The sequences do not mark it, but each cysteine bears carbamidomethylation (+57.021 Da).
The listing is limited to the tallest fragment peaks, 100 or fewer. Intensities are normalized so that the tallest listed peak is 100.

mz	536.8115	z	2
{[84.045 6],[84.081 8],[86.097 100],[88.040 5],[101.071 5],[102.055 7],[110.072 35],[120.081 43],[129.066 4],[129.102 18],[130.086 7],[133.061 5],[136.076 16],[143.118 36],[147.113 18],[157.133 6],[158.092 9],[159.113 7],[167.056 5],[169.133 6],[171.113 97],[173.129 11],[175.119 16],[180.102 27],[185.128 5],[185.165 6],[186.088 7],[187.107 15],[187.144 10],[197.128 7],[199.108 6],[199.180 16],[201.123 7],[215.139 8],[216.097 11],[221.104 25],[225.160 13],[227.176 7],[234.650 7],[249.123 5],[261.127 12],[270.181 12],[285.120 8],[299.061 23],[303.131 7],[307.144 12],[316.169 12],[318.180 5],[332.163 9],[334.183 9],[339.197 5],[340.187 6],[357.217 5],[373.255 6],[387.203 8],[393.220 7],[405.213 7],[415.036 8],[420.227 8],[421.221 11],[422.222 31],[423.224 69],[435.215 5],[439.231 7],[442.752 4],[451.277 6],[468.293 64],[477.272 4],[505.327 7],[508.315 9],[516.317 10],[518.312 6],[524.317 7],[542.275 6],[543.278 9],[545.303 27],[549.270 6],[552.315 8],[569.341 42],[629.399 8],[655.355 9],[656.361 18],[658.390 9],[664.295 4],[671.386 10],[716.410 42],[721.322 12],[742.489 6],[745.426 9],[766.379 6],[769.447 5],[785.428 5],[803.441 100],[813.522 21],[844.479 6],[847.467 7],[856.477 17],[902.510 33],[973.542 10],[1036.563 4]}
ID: VAVSFTPPVR - confident, 99%
PTMs: none
Molecular formula: C50H81N13O13
Theoretical neutral mass: 1071.6077 Da
Bond coverage: 7 of 9
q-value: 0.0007
Precursor neutral mass: 1071.608 Da
Labelled peaks:
ion	m/z
Imm-F	120.081
a2	143.118
y1-NH3	158.092
b2	171.113
y1	175.119
b3	270.181
b4	357.217
y7-H2O(2+)	393.220
internal AVSF	405.213
y8-H2O(2+)	442.752
y4	468.293
y5-NH3	552.315
y5	569.341
y6	716.410
y7-H2O	785.428
y7	803.441
y8	902.510
y9	973.542

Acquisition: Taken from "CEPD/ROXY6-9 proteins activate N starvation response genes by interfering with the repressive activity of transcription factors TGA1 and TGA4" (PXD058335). The sample originates from Arabidopsis thaliana. Sample conditions: strain: Col-0; material: root; treatment: biotin 150 µM, 1 h; extract: streptavidin pull-down of biotinylated proteins. Digested with trypsin. Spectra from Q Exactive HF. The software merged each recognised isotope cluster into one peak at charge 1.